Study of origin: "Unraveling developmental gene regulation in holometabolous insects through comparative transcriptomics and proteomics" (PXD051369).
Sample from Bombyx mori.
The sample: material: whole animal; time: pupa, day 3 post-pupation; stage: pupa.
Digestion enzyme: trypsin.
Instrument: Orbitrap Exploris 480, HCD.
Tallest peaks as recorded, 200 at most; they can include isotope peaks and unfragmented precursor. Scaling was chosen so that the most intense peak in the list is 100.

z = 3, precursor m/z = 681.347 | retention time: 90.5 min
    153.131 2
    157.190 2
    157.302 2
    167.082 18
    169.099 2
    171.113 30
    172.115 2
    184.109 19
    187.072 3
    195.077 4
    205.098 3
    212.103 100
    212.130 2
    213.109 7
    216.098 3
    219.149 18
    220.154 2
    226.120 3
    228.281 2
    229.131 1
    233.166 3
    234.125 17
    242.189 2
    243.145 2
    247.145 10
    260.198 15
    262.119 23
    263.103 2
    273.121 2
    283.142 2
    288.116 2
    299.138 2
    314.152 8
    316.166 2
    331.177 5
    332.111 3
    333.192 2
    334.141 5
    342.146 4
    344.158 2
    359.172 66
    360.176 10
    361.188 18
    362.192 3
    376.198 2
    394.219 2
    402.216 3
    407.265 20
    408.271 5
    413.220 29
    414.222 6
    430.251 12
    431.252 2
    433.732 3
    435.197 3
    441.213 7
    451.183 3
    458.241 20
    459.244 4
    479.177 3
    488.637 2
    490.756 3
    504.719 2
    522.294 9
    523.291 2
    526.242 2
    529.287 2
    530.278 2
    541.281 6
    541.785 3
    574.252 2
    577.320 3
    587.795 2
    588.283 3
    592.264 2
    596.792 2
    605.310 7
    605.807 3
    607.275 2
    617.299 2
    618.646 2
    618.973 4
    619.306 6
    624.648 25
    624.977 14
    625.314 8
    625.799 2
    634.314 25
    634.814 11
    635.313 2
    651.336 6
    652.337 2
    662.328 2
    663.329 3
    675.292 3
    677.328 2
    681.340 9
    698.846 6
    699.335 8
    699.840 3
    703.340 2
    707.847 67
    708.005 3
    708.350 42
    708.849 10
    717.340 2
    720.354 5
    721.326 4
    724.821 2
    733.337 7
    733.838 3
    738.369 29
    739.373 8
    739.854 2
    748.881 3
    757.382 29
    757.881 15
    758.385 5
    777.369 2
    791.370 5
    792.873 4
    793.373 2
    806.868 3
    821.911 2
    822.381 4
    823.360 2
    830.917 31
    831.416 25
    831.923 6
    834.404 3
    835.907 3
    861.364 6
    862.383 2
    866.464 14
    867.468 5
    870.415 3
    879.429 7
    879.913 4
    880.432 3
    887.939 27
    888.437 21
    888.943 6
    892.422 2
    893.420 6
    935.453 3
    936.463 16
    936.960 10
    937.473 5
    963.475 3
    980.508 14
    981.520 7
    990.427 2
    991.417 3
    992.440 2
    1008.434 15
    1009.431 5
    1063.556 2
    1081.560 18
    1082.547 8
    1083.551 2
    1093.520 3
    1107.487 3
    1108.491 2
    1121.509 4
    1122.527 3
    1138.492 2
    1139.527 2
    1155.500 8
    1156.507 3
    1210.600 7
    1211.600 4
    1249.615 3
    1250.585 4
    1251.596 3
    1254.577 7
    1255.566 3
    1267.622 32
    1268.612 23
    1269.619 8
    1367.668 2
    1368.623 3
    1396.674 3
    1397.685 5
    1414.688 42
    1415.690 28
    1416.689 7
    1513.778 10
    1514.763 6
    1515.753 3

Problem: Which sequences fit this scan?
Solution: VAPNFVFGETNKSEDFLK
Confidence: 0.99

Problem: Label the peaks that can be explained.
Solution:
169.099 int(AP)
171.113 b2
172.115 b2 isotope
184.109 int(PN-CO)
187.072 int(GE)
205.098 int(FG)
212.103 int(PN)
213.109 int(PN) isotope
216.098 int(TN)
219.149 int(FV-CO)
220.154 int(FV-CO) isotope
234.125 int(NF-CO)
242.189 y2-H2O
243.145 int(NK)
247.145 int(FV)
260.198 y2
262.119 int(NF)
263.103 int(DF)
283.142 int(APN)
332.111 int(SED)
334.141 int(FGE)
359.172 int(PNF)
360.176 int(PNF) isotope
361.188 int(NFV)
362.192 int(NFV) isotope
407.265 y3
408.271 y3 isotope
433.732 y7++
458.241 int(PNFV)
459.244 int(PNFV) isotope
479.177 int(SEDF)
490.756 y8++
522.294 y4
541.281 y9++
541.785 y9++ isotope
596.792 y10-H2O++
605.310 int(PNFVF)
624.648 y16+++
624.977 y16+++ isotope
625.314 y16+++ 2nd isotope
625.799 y11-NH3++
634.314 y11++
634.814 y11++ isotope
635.313 y11++ 2nd isotope
651.336 y5
652.337 y5 isotope
662.328 int(PNFVFG)
698.846 y12-H2O++
699.335 y12-NH3++
699.840 y12-NH3++ isotope
707.847 y12++
708.350 y12++ isotope
708.849 y12++ 2nd isotope
720.354 y6-H2O
738.369 y6
739.373 y6 isotope
757.382 y13++
757.881 y13++ isotope
758.385 y13++ 2nd isotope
821.911 y14-H2O++
830.917 y14++
831.416 y14++ isotope
831.923 y14++ 2nd isotope
866.464 y7
867.468 y7 isotope
879.429 y15-NH3++
887.939 y15++
888.437 y15++ isotope
888.943 y15++ 2nd isotope
936.463 y16++
936.960 y16++ isotope
963.475 y8-NH3
980.508 y8
981.520 y8 isotope
1081.560 y9
1210.600 y10
1211.600 y10 isotope
1249.615 y11-H2O
1250.585 y11-NH3
1251.596 y11-NH3 isotope
1267.622 y11
1396.674 y12-H2O
1397.685 y12-H2O isotope
1414.688 y12
1415.690 y12 isotope
1416.689 y12 2nd isotope